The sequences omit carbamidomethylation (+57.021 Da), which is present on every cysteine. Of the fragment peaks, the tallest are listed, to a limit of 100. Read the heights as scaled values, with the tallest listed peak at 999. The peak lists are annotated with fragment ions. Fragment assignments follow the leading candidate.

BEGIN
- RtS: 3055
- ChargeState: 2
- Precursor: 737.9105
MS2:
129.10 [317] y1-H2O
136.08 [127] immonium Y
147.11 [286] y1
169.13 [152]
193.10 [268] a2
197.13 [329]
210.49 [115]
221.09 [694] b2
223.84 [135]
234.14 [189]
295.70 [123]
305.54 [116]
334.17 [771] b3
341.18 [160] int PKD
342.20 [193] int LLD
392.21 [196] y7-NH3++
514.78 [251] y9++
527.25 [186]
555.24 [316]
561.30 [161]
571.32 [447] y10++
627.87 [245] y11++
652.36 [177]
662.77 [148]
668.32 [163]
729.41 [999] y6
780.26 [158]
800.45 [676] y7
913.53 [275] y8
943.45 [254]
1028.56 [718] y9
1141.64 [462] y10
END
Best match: GYLLDLAPKDLEK
P(correct): 0.99
Chemical formula: C68H111N15O21
Theoretical neutral mass: 1473.8079 Da
Precursor error: -1.0 ppm
Intensity explained: 72%
Backbone bonds with an ion: 7 of 12
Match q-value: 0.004
From protein: DNA-directed RNA polymerase subunit beta' (rpoC, A0QS66)
Position in protein: 115-127
Taxon: Mycolicibacterium smegmatis
Observed mass: 1473.806 Da
Termini: one end was not made by the enzyme
Residues whose order the peaks leave open: G1-Y2, P8-E12

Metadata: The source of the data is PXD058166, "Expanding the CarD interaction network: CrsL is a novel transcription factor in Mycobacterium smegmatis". The specimen is from Mycolicibacterium smegmatis. The proteins had been digested by trypsin. Fragment spectra were generated by HCD and measured on Orbitrap Fusion Lumos.